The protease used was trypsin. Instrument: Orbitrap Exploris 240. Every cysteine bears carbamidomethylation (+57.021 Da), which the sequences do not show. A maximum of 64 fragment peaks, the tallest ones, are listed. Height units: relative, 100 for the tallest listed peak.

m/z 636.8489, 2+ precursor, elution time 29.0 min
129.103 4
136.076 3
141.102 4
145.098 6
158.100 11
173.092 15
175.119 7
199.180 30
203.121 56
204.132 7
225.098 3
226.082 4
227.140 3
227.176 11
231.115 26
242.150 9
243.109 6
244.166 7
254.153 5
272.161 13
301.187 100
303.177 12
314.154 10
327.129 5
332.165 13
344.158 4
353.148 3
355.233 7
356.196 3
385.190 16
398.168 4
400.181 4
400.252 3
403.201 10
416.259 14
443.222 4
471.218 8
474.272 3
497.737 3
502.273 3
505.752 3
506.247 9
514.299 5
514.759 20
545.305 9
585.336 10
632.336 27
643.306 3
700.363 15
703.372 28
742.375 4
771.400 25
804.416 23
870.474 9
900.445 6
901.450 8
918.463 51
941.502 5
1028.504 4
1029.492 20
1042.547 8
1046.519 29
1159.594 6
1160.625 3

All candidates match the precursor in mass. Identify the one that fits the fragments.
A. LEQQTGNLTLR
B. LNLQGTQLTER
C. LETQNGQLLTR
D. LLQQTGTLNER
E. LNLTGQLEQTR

Which one? D, LLQQTGTLNER. Matched b and y fragment ions: 2 for A, 3 for B, 3 for C, 6 for D and 2 for E.

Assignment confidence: near certain
Marked peaks:
- y1+, 175.119
- y5+, 632.336
- y8+, 918.463
- y9+, 1046.519
- b2+, 227.176
- b3+, 355.233
- y8-H2O+, 900.445
- y9-H2O+, 1028.504
- y9-NH3+, 1029.492
- y9-H2O++, 514.759
- a2+, 199.180
- int(GTL), 272.161